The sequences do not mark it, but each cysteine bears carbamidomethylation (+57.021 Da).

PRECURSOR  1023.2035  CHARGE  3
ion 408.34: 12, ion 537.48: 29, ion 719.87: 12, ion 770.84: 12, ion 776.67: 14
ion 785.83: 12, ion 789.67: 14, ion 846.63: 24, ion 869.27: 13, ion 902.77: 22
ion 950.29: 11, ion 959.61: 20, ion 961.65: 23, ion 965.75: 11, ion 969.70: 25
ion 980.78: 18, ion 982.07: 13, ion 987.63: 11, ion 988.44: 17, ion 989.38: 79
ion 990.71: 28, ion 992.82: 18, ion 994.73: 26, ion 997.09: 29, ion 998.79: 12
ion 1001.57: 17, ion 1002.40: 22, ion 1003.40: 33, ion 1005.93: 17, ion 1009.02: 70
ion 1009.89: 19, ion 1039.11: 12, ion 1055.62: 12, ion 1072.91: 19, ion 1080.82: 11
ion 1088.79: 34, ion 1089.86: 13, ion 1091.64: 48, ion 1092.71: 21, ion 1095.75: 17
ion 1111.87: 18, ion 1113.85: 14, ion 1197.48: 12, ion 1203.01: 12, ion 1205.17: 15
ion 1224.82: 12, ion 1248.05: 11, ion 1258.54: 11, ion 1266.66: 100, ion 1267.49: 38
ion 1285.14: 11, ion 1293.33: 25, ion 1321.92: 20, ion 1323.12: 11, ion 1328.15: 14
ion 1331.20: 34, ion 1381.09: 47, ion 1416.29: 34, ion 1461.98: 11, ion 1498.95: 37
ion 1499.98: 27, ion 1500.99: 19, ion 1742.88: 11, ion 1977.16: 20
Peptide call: (carb)-GHAVEPSASLVPHEDPSLLWINSGVATLK
Probability correct: 35%
Measured neutral mass: 3066.589 Da
Marked peaks: 408.34 (b4), 537.48 (b5 or b11-H2O^2), 776.67 (b15-H2O^2), 785.83 (b15^2), 789.67 (y8), 846.63 (b24^3), 902.77 (y9), 989.38 (y18^2), 990.71 (b19^2), 1088.79 (y10), 1089.86 (y10 isotope), 1091.64 (b11), 1092.71 (b11 isotope), 1197.48 (b22^2), 1266.66 (y24^2), 1321.92 (y25-H2O^2), 1498.95 (y14), 1499.98 (y14 isotope), 1977.16 (y18)

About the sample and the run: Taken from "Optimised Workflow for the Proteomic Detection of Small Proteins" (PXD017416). Sample origin: Bacillus subtilis subsp. subtilis str. 168. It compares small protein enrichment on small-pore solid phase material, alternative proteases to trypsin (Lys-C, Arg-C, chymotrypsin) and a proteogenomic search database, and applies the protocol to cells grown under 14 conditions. Sample details: strain: 168 trp+; material: cells; extract: Lys-C digest; method: LTQ Orbitrap Elite, CID. For digestion, trypsin was used. The fragments were produced by CID. Fragment masses are of low resolution, good to about 0.5 m/z.